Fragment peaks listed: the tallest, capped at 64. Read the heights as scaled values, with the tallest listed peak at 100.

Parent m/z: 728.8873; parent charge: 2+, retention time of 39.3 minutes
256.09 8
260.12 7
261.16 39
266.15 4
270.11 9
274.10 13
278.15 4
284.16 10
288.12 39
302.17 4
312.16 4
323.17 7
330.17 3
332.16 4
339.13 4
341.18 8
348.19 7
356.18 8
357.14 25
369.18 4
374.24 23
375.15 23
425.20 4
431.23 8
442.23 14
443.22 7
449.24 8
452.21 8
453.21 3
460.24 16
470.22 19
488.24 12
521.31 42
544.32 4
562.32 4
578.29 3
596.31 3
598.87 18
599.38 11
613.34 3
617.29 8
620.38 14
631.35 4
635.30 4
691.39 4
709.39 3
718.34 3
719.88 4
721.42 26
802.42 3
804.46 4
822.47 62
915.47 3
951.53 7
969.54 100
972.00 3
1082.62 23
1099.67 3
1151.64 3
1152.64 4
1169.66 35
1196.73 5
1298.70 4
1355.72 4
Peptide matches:
* TGESLFTTVFLNK: confident, 99%
Modifications: none
Elemental formula: C67H105N15O21
Calculated monoisotopic mass: 1455.7609 Da
Cleavages seen: 11 of 12
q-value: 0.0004
Measured neutral mass: 1455.760 Da
Residues the ladder does not order: N12-K13
Explained peaks: 969.54 (y8+) | 822.47 (y7+) | 521.31 (y4+) | 261.16 (y2+) | 288.12 (b3+) | 1169.66 (y10+) | 721.42 (y6+) | 357.14 (b4-H2O+) | 375.15 (b4+) | 374.24 (y3+) | 1082.62 (y9+) | 470.22 (b5-H2O+) | 460.24 (a5+) | 620.38 (y5+) | 274.10 (GES internal) | 488.24 (b5+) | 284.16 (TTV-H2O internal) | 270.11 (b3-H2O+) | 256.09 (GES-H2O internal) | 617.29 (b6-H2O+) | 449.24 (SLFT internal) | 348.19 (SLF internal) | 951.53 (y8-H2O+) | 260.12 (a3+) | 1298.70 (y11+) | 302.17 (TTV internal) | 635.30 (b6+) | 719.88 (precursor-H2O++) | 1355.72 (y12+) | 804.46 (y7-H2O+) | 1152.64 (y10-NH3+) | 1151.64 (y10-H2O+) | 718.34 (b7-H2O+)

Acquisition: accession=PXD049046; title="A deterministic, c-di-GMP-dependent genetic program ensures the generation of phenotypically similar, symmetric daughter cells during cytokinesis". The sample material stems from Myxococcus xanthus. The study asks how the diguanylate cyclase DmxA is recruited to the cell division site in Myxococcus xanthus and how its cytokinesis-timed c-di-GMP burst yields phenotypically similar daughter cells. Proximity labelling with miniTurbo-tagged baits (DmxA, FtsK) versus an sfGFP-miniTurbo control was used in cephalexin-treated cells to find divisome partners. The sample: material: cells; treatment: biotin 100 µM and cephalexin 35 µg/ml; time: 4 h; medium: 1% CTT liquid medium; extract: streptavidin enrichment of biotinylated proteins, on-bead tryptic digest. Cleaved with trypsin. Setup: Orbitrap Exploris 480, HCD.